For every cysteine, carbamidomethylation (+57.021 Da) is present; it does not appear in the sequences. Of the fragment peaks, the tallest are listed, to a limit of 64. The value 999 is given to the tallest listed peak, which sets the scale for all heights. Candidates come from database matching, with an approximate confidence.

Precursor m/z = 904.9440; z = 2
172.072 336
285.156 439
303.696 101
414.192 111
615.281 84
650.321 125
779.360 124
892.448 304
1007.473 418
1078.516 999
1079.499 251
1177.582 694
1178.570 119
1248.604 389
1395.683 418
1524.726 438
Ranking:
1) NGIEFAVADLEAAEFGR - 99%
Mods: none | Molecular formula: C80H121N21O27 | Error: -0.3 ppm | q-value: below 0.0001 | Protein: Adenosylhomocysteinase (ahcY, A0A9R0UD78) | Protein positions: 14-30
Assigned peaks: 172.072: b2 | 285.156: b3 | 414.192: b4 | 615.281: b6-NH3 | 650.321: y6 | 779.360: y7 | 892.448: y8 | 1007.473: y9 | 1078.516: y10 | 1177.582: y11 | 1248.604: y12 | 1395.683: y13 | 1524.726: y14

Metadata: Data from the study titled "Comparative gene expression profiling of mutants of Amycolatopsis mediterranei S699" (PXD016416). This one is from Amycolatopsis mediterranei S699. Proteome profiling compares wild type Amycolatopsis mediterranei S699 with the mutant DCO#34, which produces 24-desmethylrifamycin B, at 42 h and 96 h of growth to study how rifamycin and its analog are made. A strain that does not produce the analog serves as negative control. Recorded for this sample: material: cells. Digestion was done with trypsin. For these measurements the instrument was Q Exactive.